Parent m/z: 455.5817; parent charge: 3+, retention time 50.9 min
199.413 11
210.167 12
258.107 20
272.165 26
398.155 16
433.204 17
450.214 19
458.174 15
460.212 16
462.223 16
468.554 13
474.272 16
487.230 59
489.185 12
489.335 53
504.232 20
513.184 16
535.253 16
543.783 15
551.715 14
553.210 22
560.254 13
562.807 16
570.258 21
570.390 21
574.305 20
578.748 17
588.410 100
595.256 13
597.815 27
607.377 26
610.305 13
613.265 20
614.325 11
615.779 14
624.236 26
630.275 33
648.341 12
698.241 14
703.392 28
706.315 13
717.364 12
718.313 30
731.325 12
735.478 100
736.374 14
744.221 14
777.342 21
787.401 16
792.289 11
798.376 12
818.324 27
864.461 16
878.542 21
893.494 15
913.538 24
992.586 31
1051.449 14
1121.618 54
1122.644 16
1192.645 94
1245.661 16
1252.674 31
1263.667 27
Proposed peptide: TAAENE[Methyl]FVTLKK (90%)
Modified residues: methylation on E6
Precursor error: -8.4 ppm
Explained intensity: 36%
Bonds covered: 7 of 11
What each peak is:
199.413 11 n/a
210.167 12 n/a
258.107 20 n/a
272.165 26 n/a
398.155 16 n/a
433.204 17 n/a
450.214 19 n/a
458.174 15 n/a
460.212 16 n/a
462.223 16 n/a
468.554 13 n/a
474.272 16 n/a
487.230 59 n/a
489.185 12 n/a
489.335 53 y4
504.232 20 n/a
513.184 16 n/a
535.253 16 n/a
543.783 15 n/a
551.715 14 n/a
553.210 22 n/a
560.254 13 n/a
562.807 16 n/a
570.258 21 n/a
570.390 21 y5-H2O
574.305 20 n/a
578.748 17 n/a
588.410 100 y5
595.256 13 n/a
597.815 27 n/a
607.377 26 n/a
610.305 13 n/a
613.265 20 n/a
614.325 11 n/a
615.779 14 n/a
624.236 26 n/a
630.275 33 b6
648.341 12 n/a
698.241 14 n/a
703.392 28 n/a
706.315 13 n/a
717.364 12 n/a
718.313 30 n/a
731.325 12 n/a
735.478 100 y6
736.374 14 n/a
744.221 14 n/a
777.342 21 b7
787.401 16 n/a
792.289 11 n/a
798.376 12 n/a
818.324 27 n/a
864.461 16 n/a
878.542 21 y7
893.494 15 n/a
913.538 24 n/a
992.586 31 y8
1051.449 14 n/a
1121.618 54 y9
1122.644 16 n/a
1192.645 94 y10
1245.661 16 y11-H2O
1252.674 31 n/a
1263.667 27 n/a

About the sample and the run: Organism of origin: Homo sapiens. Proteins were proteolysed with trypsin. MS instrument: timsTOF Pro 2.